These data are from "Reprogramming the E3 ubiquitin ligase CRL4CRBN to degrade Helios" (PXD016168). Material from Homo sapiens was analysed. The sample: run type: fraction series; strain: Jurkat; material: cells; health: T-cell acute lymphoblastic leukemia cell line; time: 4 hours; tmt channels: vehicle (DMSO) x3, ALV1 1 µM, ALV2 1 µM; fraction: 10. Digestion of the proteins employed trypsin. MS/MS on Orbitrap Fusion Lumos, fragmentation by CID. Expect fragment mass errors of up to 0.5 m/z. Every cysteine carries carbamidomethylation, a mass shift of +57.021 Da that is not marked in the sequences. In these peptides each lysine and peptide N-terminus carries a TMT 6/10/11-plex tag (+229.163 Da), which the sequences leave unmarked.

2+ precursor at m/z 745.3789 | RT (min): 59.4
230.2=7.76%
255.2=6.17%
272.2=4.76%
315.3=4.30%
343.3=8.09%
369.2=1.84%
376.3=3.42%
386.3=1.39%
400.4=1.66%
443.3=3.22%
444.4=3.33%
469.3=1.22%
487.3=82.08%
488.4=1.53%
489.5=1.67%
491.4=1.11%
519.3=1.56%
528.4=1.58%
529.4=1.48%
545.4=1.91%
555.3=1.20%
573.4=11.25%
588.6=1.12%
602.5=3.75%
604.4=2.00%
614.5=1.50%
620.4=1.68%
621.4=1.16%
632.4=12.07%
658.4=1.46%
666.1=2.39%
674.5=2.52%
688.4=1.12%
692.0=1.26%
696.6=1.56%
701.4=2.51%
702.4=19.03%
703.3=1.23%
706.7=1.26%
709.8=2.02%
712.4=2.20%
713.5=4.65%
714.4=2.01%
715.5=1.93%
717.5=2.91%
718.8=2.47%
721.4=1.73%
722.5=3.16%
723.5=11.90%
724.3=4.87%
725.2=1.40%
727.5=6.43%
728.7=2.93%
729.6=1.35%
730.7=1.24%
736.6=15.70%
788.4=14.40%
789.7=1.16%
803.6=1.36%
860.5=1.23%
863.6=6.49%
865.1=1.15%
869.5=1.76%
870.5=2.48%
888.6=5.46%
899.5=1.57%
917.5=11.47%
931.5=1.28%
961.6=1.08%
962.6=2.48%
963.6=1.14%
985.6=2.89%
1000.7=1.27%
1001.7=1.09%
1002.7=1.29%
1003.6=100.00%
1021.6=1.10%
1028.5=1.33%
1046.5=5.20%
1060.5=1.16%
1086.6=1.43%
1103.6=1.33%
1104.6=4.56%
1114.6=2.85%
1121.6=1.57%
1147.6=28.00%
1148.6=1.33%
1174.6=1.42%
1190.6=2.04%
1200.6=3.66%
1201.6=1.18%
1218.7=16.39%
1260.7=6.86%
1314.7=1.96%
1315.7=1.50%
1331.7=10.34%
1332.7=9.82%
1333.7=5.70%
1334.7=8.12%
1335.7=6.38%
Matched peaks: y2 +PR (272.2), y4 +TN (487.3), y5 +D (602.5), y6 +W (788.4), y7 +E (917.5), y8 +E (1046.5), y9 +T (1147.6), b1 +I (343.3), b2 +T (444.4), b3 +E (573.4), b4 +E (702.4), b5 +W (888.6), b6 +D (1003.6), b7 +T (1104.6), b8 +N (1218.7), y2-NH3 (255.2), b5-H2O (870.5), b6-H2O (985.6), b8-H2O (1200.6), a1 (315.3), a4 (674.5), a8 (1190.6), prec-H2O^2 (736.6), y4 M+1 (488.4), b4 M+1 (703.3), y9 M+1 (1148.6)
Peptide: ITEEWDTNPR (prob. 0.99)
Modifications: only the fixed ones | Molecular formula: C62[13C]4H101N16[15N]O22 | Calculated monoisotopic mass: 1488.7412 Da | Precursor mass error: +1.4 ppm | Share of listed intensity explained: 64% | Backbone bonds with an ion: 8 of 9 | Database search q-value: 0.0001 | Protein match: FYVE, RhoGEF and PH domain-containing protein 3 (FGD3, Q5JSP0) | Residues: 223-232 | Residues the ladder does not order: P9-R10